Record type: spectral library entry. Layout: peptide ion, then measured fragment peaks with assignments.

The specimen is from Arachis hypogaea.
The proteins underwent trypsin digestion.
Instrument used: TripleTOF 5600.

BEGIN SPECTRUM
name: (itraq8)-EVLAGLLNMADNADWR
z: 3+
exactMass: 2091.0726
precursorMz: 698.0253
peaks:
<p m="136.070" h="17"/>
<p m="141.092" h="11"/>
<p m="159.088" h="17"/>
<p m="170.089" h="14"/>
<p m="175.115" h="37"/>
<p m="186.083" h="11"/>
<p m="201.181" h="20"/>
<p m="211.102" h="11"/>
<p m="219.189" h="21"/>
<p m="227.102" h="10"/>
<p m="228.132" h="11"/>
<p m="251.128" h="10"/>
<p m="256.094" h="12"/>
<p m="259.092" h="30"/>
<p m="301.114" h="10"/> int(ADN)
<p m="305.215" h="14"/> intact tag
<p m="314.132" h="7"/>
<p m="315.170" h="9"/>
<p m="317.130" h="6"/> int(NMA)
<p m="327.143" h="8"/>
<p m="344.174" h="21"/> y2-NH3
<p m="355.168" h="7"/>
<p m="359.169" h="8"/>
<p m="361.176" h="17"/>
<p m="361.198" h="100"/> y2
<p m="362.191" h="9"/>
<p m="385.192" h="8"/>
<p m="404.261" h="7"/>
<p m="404.286" h="14"/>
<p m="406.242" h="6"/>
<p m="406.275" h="8"/>
<p m="416.136" h="7"/>
<p m="418.295" h="8"/>
<p m="420.233" h="9"/>
<p m="434.244" h="51"/>
<p m="434.256" h="38"/> b1
<p m="434.273" h="19"/>
<p m="451.296" h="11"/>
<p m="451.327" h="16"/>
<p m="461.302" h="16"/>
<p m="476.225" h="6"/> y3
<p m="487.323" h="11"/>
<p m="505.325" h="22"/> a2
<p m="512.235" h="6"/>
<p m="515.318" h="7"/> b2-H2O
<p m="532.328" h="12"/>
<p m="533.307" h="30"/>
<p m="533.327" h="50"/> b2
<p m="533.345" h="11"/>
<p m="534.342" h="16"/>
<p m="548.372" h="9"/>
<p m="567.328" h="7"/>
<p m="587.334" h="8"/>
<p m="618.403" h="9"/> a3
<p m="637.323" h="7"/>
<p m="644.292" h="11"/>
<p m="645.417" h="19"/>
<p m="646.396" h="33"/> b3
<p m="646.452" h="6"/>
<p m="647.416" h="15"/>
<p m="661.293" h="12"/> y5
<p m="661.327" h="23"/>
<p m="680.359" h="6"/>
<p m="717.440" h="18"/>
<p m="717.448" h="7"/> b4
<p m="717.468" h="9"/>
<p m="718.463" h="14"/>
<p m="723.402" h="6"/>
<p m="746.463" h="7"/>
<p m="759.310" h="7"/> y6-NH3
<p m="773.476" h="7"/>
<p m="774.459" h="94"/> b5
<p m="774.477" h="48"/>
<p m="774.499" h="13"/>
<p m="774.513" h="12"/>
<p m="775.441" h="11"/>
<p m="776.330" h="20"/> y6
<p m="776.362" h="13"/>
<p m="847.352" h="24"/>
<p m="847.402" h="25"/>
<p m="848.386" h="7"/>
<p m="849.442" h="6"/>
<p m="859.542" h="6"/>
<p m="859.587" h="8"/>
<p m="887.511" h="6"/>
<p m="887.558" h="43"/> b6
<p m="887.581" h="15"/>
<p m="973.446" h="15"/>
<p m="973.490" h="7"/>
<p m="978.421" h="25"/> y8
<p m="1000.601" h="6"/>
<p m="1000.659" h="9"/>
<p m="1075.473" h="7"/>
<p m="1076.456" h="7"/>
<p m="1092.473" h="23"/> y9
<p m="1093.456" h="16"/>
<p m="1114.664" h="6"/> b8
<p m="1165.676" h="9"/>
<p m="1189.506" h="6"/>
<p m="1205.536" h="11"/> y10
END SPECTRUM
Probability: 0.99

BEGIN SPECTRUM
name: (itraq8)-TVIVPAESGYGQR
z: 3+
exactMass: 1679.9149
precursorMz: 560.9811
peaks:
<p m="110.069" h="19"/>
<p m="136.071" h="24"/>
<p m="141.100" h="39"/>
<p m="143.096" h="8"/>
<p m="145.097" h="12"/>
<p m="147.105" h="12"/>
<p m="158.090" h="8"/> y1-NH3
<p m="159.086" h="9"/>
<p m="159.097" h="8"/>
<p m="169.095" h="22"/>
<p m="175.118" h="17"/> y1
<p m="201.179" h="25"/>
<p m="203.177" h="8"/>
<p m="205.189" h="8"/>
<p m="219.190" h="25"/>
<p m="221.193" h="10"/>
<p m="298.138" h="10"/> int(PAE)
<p m="303.180" h="4"/> y2
<p m="304.230" h="11"/>
<p m="305.206" h="10"/>
<p m="323.220" h="19"/>
<p m="326.147" h="14"/>
<p m="341.159" h="4"/>
<p m="343.174" h="9"/> y3-NH3
<p m="360.200" h="5"/> y3
<p m="362.224" h="13"/>
<p m="362.238" h="17"/>
<p m="364.239" h="5"/>
<p m="374.228" h="7"/>
<p m="376.282" h="6"/>
<p m="378.265" h="4"/> a1
<p m="385.169" h="5"/> int(PAES)
<p m="387.246" h="5"/>
<p m="388.246" h="59"/>
<p m="389.238" h="4"/>
<p m="404.278" h="25"/>
<p m="404.296" h="4"/>
<p m="406.259" h="53"/> b1
<p m="418.293" h="4"/>
<p m="419.249" h="5"/>
<p m="420.230" h="5"/>
<p m="433.281" h="7"/>
<p m="451.316" h="20"/>
<p m="451.338" h="4"/>
<p m="459.324" h="9"/>
<p m="461.308" h="9"/>
<p m="477.333" h="23"/> a2
<p m="480.215" h="4"/>
<p m="487.311" h="30"/> b2-H2O
<p m="487.336" h="8"/>
<p m="504.341" h="5"/>
<p m="505.327" h="100"/> b2
<p m="522.356" h="8"/>
<p m="523.261" h="5"/> y4
<p m="541.334" h="4"/>
<p m="541.360" h="3"/>
<p m="542.356" h="4"/>
<p m="546.355" h="7"/>
<p m="552.368" h="4"/>
<p m="563.253" h="5"/> y5-NH3
<p m="564.412" h="4"/>
<p m="577.260" h="4"/>
<p m="580.283" h="17"/> y5
<p m="581.309" h="4"/>
<p m="590.377" h="3"/>
<p m="590.422" h="10"/> a3
<p m="600.388" h="4"/>
<p m="600.417" h="3"/>
<p m="605.268" h="4"/>
<p m="617.413" h="6"/>
<p m="618.375" h="8"/>
<p m="618.409" h="70"/> b3
<p m="618.433" h="35"/>
<p m="634.364" h="4"/>
<p m="650.295" h="5"/> y6-NH3
<p m="667.299" h="16"/>
<p m="667.317" h="22"/> y6
<p m="667.334" h="20"/>
<p m="717.479" h="17"/> b4
<p m="718.514" h="4"/>
<p m="730.449" h="4"/>
<p m="778.369" h="7"/>
<p m="779.315" h="3"/>
<p m="796.352" h="21"/> y7
<p m="796.392" h="19"/>
<p m="800.469" h="3"/>
<p m="867.371" h="13"/>
<p m="867.403" h="28"/> y8
<p m="867.425" h="14"/>
<p m="875.497" h="4"/>
<p m="947.445" h="6"/>
<p m="964.416" h="16"/>
<p m="964.443" h="7"/> y9
<p m="964.456" h="49"/>
<p m="965.473" h="13"/>
<p m="965.507" h="7"/>
<p m="976.533" h="4"/>
<p m="1035.614" h="7"/>
<p m="1078.624" h="4"/>
<p m="1120.698" h="6"/>
END SPECTRUM
Probability: 0.99

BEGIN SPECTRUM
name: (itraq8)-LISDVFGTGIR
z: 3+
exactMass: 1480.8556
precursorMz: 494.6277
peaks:
<p m="103.050" h="9"/>
<p m="110.067" h="9"/>
<p m="141.092" h="11"/>
<p m="143.096" h="10"/>
<p m="143.113" h="21"/>
<p m="145.102" h="23"/>
<p m="147.104" h="11"/>
<p m="153.106" h="17"/>
<p m="158.088" h="16"/>
<p m="159.086" h="20"/>
<p m="174.124" h="16"/>
<p m="175.113" h="36"/>
<p m="177.097" h="9"/>
<p m="198.087" h="9"/>
<p m="201.178" h="21"/>
<p m="215.119" h="12"/>
<p m="219.190" h="16"/>
<p m="283.176" h="10"/>
<p m="304.228" h="21"/>
<p m="305.205" h="18"/>
<p m="305.217" h="13"/>
<p m="316.142" h="7"/>
<p m="328.191" h="16"/>
<p m="345.153" h="9"/>
<p m="345.224" h="11"/> y3
<p m="363.176" h="7"/>
<p m="390.300" h="22"/> a1
<p m="404.273" h="8"/>
<p m="411.229" h="5"/>
<p m="417.306" h="7"/>
<p m="418.281" h="76"/>
<p m="418.298" h="100"/> b1
<p m="419.312" h="11"/>
<p m="424.238" h="9"/>
<p m="429.243" h="10"/> y4-NH3
<p m="446.273" h="15"/> y4
<p m="451.310" h="16"/>
<p m="451.336" h="7"/>
<p m="468.267" h="5"/>
<p m="474.285" h="4"/>
<p m="481.300" h="6"/>
<p m="485.270" h="7"/>
<p m="485.294" h="7"/> y5-H2O
<p m="486.271" h="11"/> y5-NH3
<p m="487.311" h="10"/>
<p m="487.332" h="10"/>
<p m="503.280" h="28"/>
<p m="503.300" h="61"/> y5
<p m="503.321" h="15"/>
<p m="503.387" h="5"/> a2
<p m="505.339" h="14"/>
<p m="509.304" h="7"/>
<p m="531.371" h="26"/> b2
<p m="531.411" h="4"/>
<p m="564.411" h="7"/>
<p m="576.403" h="5"/>
<p m="586.387" h="5"/>
<p m="600.391" h="6"/> b3-H2O
<p m="604.403" h="11"/>
<p m="616.317" h="6"/>
<p m="618.419" h="10"/> b3
<p m="632.351" h="14"/> y6-H2O
<p m="633.337" h="8"/> y6-NH3
<p m="650.330" h="10"/>
<p m="650.362" h="86"/> y6
<p m="650.390" h="42"/>
<p m="651.380" h="15"/>
<p m="701.456" h="8"/>
<p m="704.459" h="4"/>
<p m="705.442" h="3"/>
<p m="715.425" h="6"/> b4-H2O
<p m="732.430" h="4"/>
<p m="733.390" h="4"/>
<p m="733.418" h="26"/>
<p m="733.443" h="47"/> b4
<p m="733.459" h="33"/>
<p m="733.506" h="5"/>
<p m="749.437" h="15"/> y7
<p m="804.522" h="6"/> a5
<p m="816.495" h="5"/>
<p m="832.516" h="13"/> b5
<p m="864.471" h="12"/> y8
<p m="915.531" h="3"/>
<p m="916.589" h="2"/>
<p m="920.506" h="2"/>
<p m="933.503" h="4"/>
<p m="951.455" h="2"/>
<p m="951.521" h="7"/>
<p m="952.504" h="6"/>
<p m="997.529" h="2"/>
END SPECTRUM
Probability: 0.99

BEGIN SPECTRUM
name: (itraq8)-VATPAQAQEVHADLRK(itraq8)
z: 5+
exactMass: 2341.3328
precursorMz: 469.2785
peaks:
<p m="101.070" h="8"/> immonium Q
<p m="110.070" h="36"/> immonium H
<p m="127.085" h="5"/>
<p m="136.076" h="10"/>
<p m="138.037" h="5"/>
<p m="139.085" h="8"/>
<p m="141.089" h="5"/>
<p m="141.101" h="38"/>
<p m="143.097" h="17"/>
<p m="143.107" h="5"/>
<p m="145.098" h="22"/>
<p m="145.111" h="7"/>
<p m="147.108" h="17"/>
<p m="149.117" h="5"/>
<p m="155.080" h="10"/>
<p m="163.109" h="9"/>
<p m="166.049" h="6"/>
<p m="169.094" h="11"/>
<p m="175.119" h="8"/>
<p m="183.076" h="16"/>
<p m="188.151" h="7"/>
<p m="200.102" h="33"/>
<p m="201.181" h="33"/>
<p m="203.181" h="7"/>
<p m="209.102" h="9"/>
<p m="219.195" h="19"/>
<p m="221.194" h="7"/>
<p m="223.202" h="6"/>
<p m="224.138" h="6"/>
<p m="226.119" h="5"/>
<p m="229.123" h="4"/>
<p m="237.134" h="5"/>
<p m="241.083" h="8"/>
<p m="253.168" h="7"/>
<p m="258.109" h="7"/>
<p m="288.202" h="24"/>
<p m="297.159" h="16"/>
<p m="304.224" h="6"/>
<p m="305.207" h="32"/>
<p m="305.211" h="29"/> intact tag
<p m="306.122" h="5"/>
<p m="311.135" h="9"/>
<p m="312.121" h="5"/>
<p m="323.222" h="8"/>
<p m="324.136" h="10"/>
<p m="329.140" h="6"/>
<p m="348.167" h="5"/>
<p m="362.238" h="4"/>
<p m="368.198" h="7"/>
<p m="376.289" h="15"/> a1
<p m="404.279" h="100"/> b1
<p m="405.273" h="13"/>
<p m="416.301" h="8"/>
<p m="418.297" h="3"/>
<p m="437.210" h="3"/> int(EVHA)
<p m="440.185" h="5"/>
<p m="447.317" h="3"/> a2
<p m="451.298" h="4"/>
<p m="451.315" h="18"/> y1
<p m="457.208" h="4"/>
<p m="475.316" h="55"/> b2
<p m="475.340" h="10"/>
<p m="476.306" h="6"/>
<p m="496.251" h="4"/> int(PAQAQ)
<p m="500.311" h="4"/>
<p m="532.333" h="7"/>
<p m="558.344" h="5"/> b3-H2O
<p m="558.369" h="11"/>
<p m="565.276" h="3"/>
<p m="572.372" h="4"/>
<p m="576.365" h="9"/> b3
<p m="576.403" h="4"/>
<p m="611.321" h="5"/>
<p m="627.407" h="5"/>
<p m="691.876" h="5"/> y9-NH3++
<p m="710.402" h="6"/>
<p m="720.489" h="8"/>
<p m="720.498" h="45"/> y3
<p m="720.518" h="19"/>
<p m="739.437" h="6"/>
<p m="751.343" h="4"/>
<p m="791.437" h="6"/> y11-NH3++
<p m="821.464" h="4"/>
<p m="835.482" h="5"/> y12++
<p m="906.554" h="6"/>
<p m="906.579" h="5"/> y5
<p m="950.433" h="3"/>
<p m="950.489" h="4"/>
<p m="1043.620" h="16"/> y6
<p m="1043.637" h="5"/>
<p m="1043.669" h="5"/>
<p m="1142.695" h="10"/> y7
<p m="1166.647" h="6"/>
<p m="1271.735" h="8"/> y8
<p m="1382.802" h="6"/>
<p m="1399.806" h="9"/> y9
<p m="1470.832" h="14"/> y10
<p m="1470.897" h="4"/>
<p m="1598.921" h="5"/> y11
<p m="1766.999" h="6"/> y13
END SPECTRUM
Probability: 0.99

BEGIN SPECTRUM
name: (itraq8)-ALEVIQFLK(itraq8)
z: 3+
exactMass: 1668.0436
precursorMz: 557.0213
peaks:
<p m="101.070" h="2"/> immonium Q
<p m="126.051" h="2"/>
<p m="129.100" h="2"/>
<p m="130.085" h="2"/>
<p m="131.115" h="2"/>
<p m="136.073" h="4"/>
<p m="141.096" h="6"/>
<p m="143.097" h="5"/>
<p m="143.106" h="3"/>
<p m="145.096" h="3"/>
<p m="145.104" h="5"/>
<p m="147.107" h="6"/>
<p m="153.107" h="2"/>
<p m="185.160" h="2"/>
<p m="201.180" h="22"/>
<p m="203.180" h="8"/>
<p m="205.189" h="2"/>
<p m="213.159" h="2"/> int(VI)
<p m="215.119" h="4"/>
<p m="219.191" h="16"/>
<p m="221.193" h="6"/>
<p m="230.127" h="4"/>
<p m="231.110" h="5"/>
<p m="233.127" h="3"/>
<p m="233.164" h="3"/>
<p m="242.149" h="4"/> int(IQ)
<p m="243.135" h="2"/> int(LE)
<p m="248.140" h="2"/> int(QF-CO)
<p m="258.122" h="2"/>
<p m="276.133" h="2"/> int(QF)
<p m="304.225" h="4"/>
<p m="305.205" h="10"/>
<p m="344.208" h="2"/>
<p m="346.217" h="2"/>
<p m="348.247" h="2"/>
<p m="359.223" h="2"/>
<p m="372.192" h="1"/>
<p m="375.244" h="3"/>
<p m="376.247" h="46"/> b1
<p m="380.200" h="1"/>
<p m="389.217" h="2"/> int(IQF)
<p m="400.191" h="1"/>
<p m="404.280" h="1"/>
<p m="418.290" h="3"/>
<p m="450.313" h="2"/>
<p m="451.317" h="45"/> y1
<p m="461.336" h="7"/> a2
<p m="461.354" h="1"/>
<p m="488.338" h="2"/>
<p m="489.328" h="21"/> b2
<p m="489.343" h="12"/>
<p m="490.319" h="1"/>
<p m="490.364" h="1"/>
<p m="493.283" h="1"/>
<p m="518.306" h="1"/>
<p m="520.266" h="1"/>
<p m="537.302" h="1"/>
<p m="564.385" h="5"/>
<p m="564.404" h="15"/> y2
<p m="564.430" h="2"/>
<p m="590.380" h="7"/> a3
<p m="590.403" h="3"/>
<p m="617.370" h="4"/>
<p m="618.378" h="100"/> b3
<p m="619.362" h="3"/>
<p m="619.403" h="4"/>
<p m="634.378" h="4"/>
<p m="634.400" h="1"/>
<p m="689.444" h="8"/>
<p m="699.446" h="1"/> b4-H2O
<p m="703.442" h="2"/>
<p m="711.443" h="4"/>
<p m="711.472" h="13"/> y3
<p m="711.504" h="3"/>
<p m="716.435" h="2"/>
<p m="716.462" h="1"/>
<p m="717.448" h="55"/> b4
<p m="718.475" h="6"/>
<p m="787.397" h="1"/>
<p m="802.535" h="1"/> a5
<p m="821.531" h="2"/>
<p m="822.477" h="1"/>
<p m="822.500" h="3"/> y4-NH3
<p m="829.538" h="1"/>
<p m="830.521" h="8"/>
<p m="830.527" h="2"/> b5
<p m="830.547" h="6"/>
<p m="839.515" h="2"/>
<p m="839.537" h="3"/> y4
<p m="839.565" h="1"/>
<p m="958.585" h="10"/> b6
<p m="958.638" h="2"/>
<p m="959.613" h="3"/>
<p m="1105.674" h="1"/> b7
END SPECTRUM
Probability: 0.99